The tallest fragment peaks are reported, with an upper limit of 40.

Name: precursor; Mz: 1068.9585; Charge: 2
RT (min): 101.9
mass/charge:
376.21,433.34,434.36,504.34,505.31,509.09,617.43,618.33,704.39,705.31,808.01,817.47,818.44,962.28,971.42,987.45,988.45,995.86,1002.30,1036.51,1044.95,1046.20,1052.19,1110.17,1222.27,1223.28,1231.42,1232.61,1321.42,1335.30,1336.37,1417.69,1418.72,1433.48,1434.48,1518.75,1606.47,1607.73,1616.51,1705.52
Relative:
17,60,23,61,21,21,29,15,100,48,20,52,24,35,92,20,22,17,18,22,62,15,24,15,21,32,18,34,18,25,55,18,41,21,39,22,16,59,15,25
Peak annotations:
376.21  y1
433.34  y2
434.36  y2 13C
504.34  y3
505.31  y3 13C
509.09  b4-H3PO4
617.43  y4
618.33  y4 13C
704.39  y5
705.31  y5 13C
817.47  y6
818.44  y6 13C
1052.19  b9-H3PO4
1222.27  b11-H3PO4
1417.69  y12
1433.48  b12
Candidate: [Acetyl]-S[Phospho]DS[Phospho]DLGEDEGLLSLAGK[TMT6plex]
Probability: 99%
Modifications: acetylation on the N-terminus, phosphorylation on S1, phosphorylation on S3 and a TMT 6/10/11-plex tag on K17 | Formula: C80[13C]4H140N19[15N]O40P2 | Error: -4.3 ppm | Matched intensity: 43% | Bonds covered: 7 of 16 | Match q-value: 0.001 | Taxon: Homo sapiens | Observed mass: 2135.902 Da | Residues the ladder does not order: S1-L5, G6-L11

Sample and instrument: The sample material stems from Homo sapiens. Sample details: strain: HEK293T; material: cells; extract: phosphopeptide enrichment (Fe-NTA); fraction: 3. Peptides were produced with trypsin as the protease. Fragment spectra were generated by CID and measured on Orbitrap Fusion Lumos. Fragment m/z values are accurate only to about 0.5.